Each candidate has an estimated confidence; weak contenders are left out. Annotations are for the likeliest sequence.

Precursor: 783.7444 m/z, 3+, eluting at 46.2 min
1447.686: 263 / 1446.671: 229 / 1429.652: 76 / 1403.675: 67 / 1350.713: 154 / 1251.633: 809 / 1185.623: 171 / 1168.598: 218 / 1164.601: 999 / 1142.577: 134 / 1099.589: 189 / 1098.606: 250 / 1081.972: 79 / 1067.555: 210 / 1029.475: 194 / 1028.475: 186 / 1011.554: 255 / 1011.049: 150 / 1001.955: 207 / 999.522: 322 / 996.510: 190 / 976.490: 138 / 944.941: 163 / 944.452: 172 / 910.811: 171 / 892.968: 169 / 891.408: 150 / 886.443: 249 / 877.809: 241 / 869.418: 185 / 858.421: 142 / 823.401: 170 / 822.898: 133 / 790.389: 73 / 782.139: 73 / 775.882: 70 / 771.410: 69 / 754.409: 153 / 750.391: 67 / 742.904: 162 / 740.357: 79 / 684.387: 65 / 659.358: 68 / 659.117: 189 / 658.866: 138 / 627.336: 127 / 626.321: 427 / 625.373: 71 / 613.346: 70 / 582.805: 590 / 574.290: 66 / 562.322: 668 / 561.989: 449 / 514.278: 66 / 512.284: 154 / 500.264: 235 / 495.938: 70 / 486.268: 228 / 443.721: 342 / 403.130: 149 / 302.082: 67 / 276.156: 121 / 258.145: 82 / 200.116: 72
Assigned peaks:
mz,ion
276.16,y2+ +EK
512.28,y4+ +HV
625.37,y5+ +L
754.41,y6+ +E
996.51,y8+ +NQ
1067.56,y9+ +A
1164.60,y10+ +P
582.81,y10++
1251.63,y11+ +S
626.32,y11++
1350.71,y12+ +V
200.12,b1+ +[Carbamyl]-R
514.28,b4+ +KGE
613.35,b5+ +V
684.39,b6+ +A
771.41,b7+ +S
886.44,b8+ +D
443.72,b8++
999.52,b9+ +L
500.26,b9++
1098.61,b10+ +V
1185.62,b11+ +S
258.15,y2-H2O+
574.29,y10-NH3++
869.42,b8-NH3+
1168.60,b11-NH3+
Suggested sequence: [Carbamyl]-RKGEVASDLVSPANQELHVEK
Assignment confidence: 0.99
Mods: carbamylation on the N-terminus
Elemental formula: C99H165N31O35
Intensity explained: 50%
Bond coverage: 15 of 20
Source protein: Transcription factor 20 (TCF20, Q9UGU0)

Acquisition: The material is from Homo sapiens. Recorded for this sample: strain: U2OS; treatment: hydroxyurea; time: 24 h; extract: His10-SUMO-2 conjugate purification (denaturing). Enzymatic digestion was performed using trypsin. The peptide ions were fragmented by HCD.